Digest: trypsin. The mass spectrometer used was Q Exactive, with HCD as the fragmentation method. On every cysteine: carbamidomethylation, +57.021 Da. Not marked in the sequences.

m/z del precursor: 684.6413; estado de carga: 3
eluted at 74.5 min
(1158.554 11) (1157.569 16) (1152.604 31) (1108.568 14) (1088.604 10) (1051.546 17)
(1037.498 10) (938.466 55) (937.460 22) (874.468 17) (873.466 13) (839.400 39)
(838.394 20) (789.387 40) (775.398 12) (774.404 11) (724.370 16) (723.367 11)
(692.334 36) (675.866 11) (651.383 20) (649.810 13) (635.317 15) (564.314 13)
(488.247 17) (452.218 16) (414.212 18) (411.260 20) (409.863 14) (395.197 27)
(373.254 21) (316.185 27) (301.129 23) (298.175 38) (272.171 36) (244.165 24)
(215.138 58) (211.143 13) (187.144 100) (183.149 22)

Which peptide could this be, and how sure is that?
{"YHIYNVDEDNPGFSEPR": "almost certain"}

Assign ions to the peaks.
- 272.171: y2
- 301.129: b2
- 395.197: y7^2
- 414.212: b3
- 452.218: y8^2
- 488.247: y4
- 635.317: y5
- 692.334: y6
- 789.387: y7
Looks chimeric with: TLTIVDTGIGM[Oxidation]TK, 2+, precursor 683.37. Ions: b2 215.138, b3 316.185, y7 723.367, y8 838.394, y9 937.460